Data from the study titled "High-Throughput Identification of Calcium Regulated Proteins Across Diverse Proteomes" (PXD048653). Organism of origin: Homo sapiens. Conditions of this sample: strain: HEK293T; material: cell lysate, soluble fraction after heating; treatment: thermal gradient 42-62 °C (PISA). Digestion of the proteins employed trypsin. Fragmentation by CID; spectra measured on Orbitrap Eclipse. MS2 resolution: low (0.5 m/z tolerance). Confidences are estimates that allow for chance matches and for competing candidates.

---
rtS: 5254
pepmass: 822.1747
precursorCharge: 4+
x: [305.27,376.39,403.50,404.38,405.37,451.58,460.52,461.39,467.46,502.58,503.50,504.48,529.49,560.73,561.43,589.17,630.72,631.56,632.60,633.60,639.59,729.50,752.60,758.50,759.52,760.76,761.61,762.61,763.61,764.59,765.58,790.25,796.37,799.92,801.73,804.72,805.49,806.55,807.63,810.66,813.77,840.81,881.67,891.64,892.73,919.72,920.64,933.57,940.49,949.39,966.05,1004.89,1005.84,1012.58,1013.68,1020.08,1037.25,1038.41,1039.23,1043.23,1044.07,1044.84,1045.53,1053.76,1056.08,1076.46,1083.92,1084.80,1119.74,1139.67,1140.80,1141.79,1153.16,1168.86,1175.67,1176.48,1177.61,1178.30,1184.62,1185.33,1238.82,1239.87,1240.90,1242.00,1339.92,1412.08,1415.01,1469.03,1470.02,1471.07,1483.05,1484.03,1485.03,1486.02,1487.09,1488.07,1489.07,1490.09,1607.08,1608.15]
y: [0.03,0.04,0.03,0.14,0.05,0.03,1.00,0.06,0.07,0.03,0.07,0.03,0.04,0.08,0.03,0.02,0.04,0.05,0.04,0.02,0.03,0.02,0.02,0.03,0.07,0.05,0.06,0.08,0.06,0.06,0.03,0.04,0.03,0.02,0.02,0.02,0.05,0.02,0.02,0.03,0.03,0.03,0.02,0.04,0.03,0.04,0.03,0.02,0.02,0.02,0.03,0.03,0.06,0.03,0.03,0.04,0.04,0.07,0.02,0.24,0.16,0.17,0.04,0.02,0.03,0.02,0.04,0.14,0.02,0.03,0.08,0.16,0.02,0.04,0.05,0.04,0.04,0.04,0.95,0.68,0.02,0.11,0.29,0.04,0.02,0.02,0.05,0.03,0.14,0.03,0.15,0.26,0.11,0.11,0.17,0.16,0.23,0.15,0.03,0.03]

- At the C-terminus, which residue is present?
  It is arginine (R).

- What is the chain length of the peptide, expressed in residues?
  The peptide has 22 residues.

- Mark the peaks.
  460.52 [y5²⁺]; 529.49 [b2]; 1119.74 [b6]; 1240.90 [y18²⁺]

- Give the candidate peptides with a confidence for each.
  1) [+304.2071]-SHFEQWGTLTDC[+57.0215]VVMRDPNTK[+304.2071]R [0.98]

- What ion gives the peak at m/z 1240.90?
  m/z 1240.90 is identified as y18²⁺, representing the last 18 residues (QWGTLTDCVVMRDPNTKR), charge 2+.